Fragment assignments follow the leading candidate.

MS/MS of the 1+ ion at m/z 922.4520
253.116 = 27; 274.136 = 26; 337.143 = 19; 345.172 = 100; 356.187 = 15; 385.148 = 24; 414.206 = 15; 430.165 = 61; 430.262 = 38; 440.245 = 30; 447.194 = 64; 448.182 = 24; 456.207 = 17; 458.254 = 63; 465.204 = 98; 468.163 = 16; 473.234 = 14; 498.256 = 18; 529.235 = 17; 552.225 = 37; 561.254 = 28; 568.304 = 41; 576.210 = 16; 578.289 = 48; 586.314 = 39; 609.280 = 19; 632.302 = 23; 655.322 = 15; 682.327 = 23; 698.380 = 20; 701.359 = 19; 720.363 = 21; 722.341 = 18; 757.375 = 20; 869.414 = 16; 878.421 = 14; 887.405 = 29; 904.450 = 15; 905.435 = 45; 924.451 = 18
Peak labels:
337.143 → y3 +NGF
465.204 → y4 +Q
578.289 → y5 +I
720.363 → y7 +AA
274.136 → b3 +TTA
345.172 → b4 +A
458.254 → b5 +I
586.314 → b6 +Q
757.375 → b8 +NG
447.194 → y4-H2O
448.182 → y4-NH3
561.254 → y5-NH3
632.302 → y6-NH3
440.245 → b5-H2O
568.304 → b6-H2O
430.262 → a5
904.450 → parent-H2O
905.435 → parent-NH3
356.187 → int. IQN
Best hit: TTAAIQNGF (99%)
Matched intensity: 62%
Cleavages seen: 6 of 8
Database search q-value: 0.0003
Neutral mass: 921.445 Da
Stretches of unproven order: N7-G8

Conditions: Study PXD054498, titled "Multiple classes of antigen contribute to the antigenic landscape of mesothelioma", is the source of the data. This one is from Homo sapiens. Sample conditions: material: pleural effusion cells; clinical group: epithelioid malignant pleural mesothelioma; extract: HLA class I peptides (W6/32 immunoprecipitation). Prep note: protease digestion skipped. Spectrometer: Bruker Daltonics timsTOF series.